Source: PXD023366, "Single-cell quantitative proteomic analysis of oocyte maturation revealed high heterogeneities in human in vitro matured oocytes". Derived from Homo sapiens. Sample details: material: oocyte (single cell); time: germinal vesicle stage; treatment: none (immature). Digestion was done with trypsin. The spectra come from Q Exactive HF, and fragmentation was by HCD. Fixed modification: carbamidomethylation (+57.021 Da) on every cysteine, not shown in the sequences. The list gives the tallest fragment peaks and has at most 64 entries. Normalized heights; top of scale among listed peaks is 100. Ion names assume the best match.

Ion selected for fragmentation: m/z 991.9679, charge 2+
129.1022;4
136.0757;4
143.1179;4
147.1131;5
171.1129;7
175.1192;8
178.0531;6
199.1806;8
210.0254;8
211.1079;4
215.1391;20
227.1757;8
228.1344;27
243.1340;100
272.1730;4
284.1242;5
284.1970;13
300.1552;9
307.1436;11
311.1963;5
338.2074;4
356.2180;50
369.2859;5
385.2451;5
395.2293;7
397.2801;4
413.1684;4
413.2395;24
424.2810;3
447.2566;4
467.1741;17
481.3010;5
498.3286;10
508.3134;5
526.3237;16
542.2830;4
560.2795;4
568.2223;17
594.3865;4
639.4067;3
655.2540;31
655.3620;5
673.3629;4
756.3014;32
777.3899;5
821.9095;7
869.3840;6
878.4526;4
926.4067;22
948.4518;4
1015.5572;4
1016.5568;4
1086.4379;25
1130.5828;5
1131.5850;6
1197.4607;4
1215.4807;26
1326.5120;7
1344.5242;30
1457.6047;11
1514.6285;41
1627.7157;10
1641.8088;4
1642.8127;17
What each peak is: 129.1022 is y1-18 | 143.1179 is LG-28 internal | 147.1131 is y1 | 171.1129 is LG internal | 199.1806 is IL-28 internal | 215.1391 is a2 | 227.1757 is IL internal | 243.1340 is b2 | 284.1970 is ILG internal | 300.1552 is GLE internal | 307.1436 is y2 | 338.2074 is b3-18 | 356.2180 is b3 | 397.2801 is ILGL internal | 413.2395 is EILG internal | 467.1741 is y3 | 498.3286 is a5 | 508.3134 is b5-18 | 526.3237 is b5 | 568.2223 is y4 | 639.4067 is b6 | 655.2540 is y5 | 756.3014 is y6 | 869.3840 is y7 | 926.4067 is y8 | 1086.4379 is y9 | 1197.4607 is y10-18 | 1215.4807 is y10 | 1326.5120 is y11-18 | 1344.5242 is y11 | 1457.6047 is y12 | 1514.6285 is y13 | 1627.7157 is y14
Match: LEILGLEECGLTSTCCK
Chance of being right: 99%
Calculated monoisotopic mass: 1981.9159 Da; Explained intensity: 76%; Bond coverage: 15 of 16; Observed mass: 1981.921 Da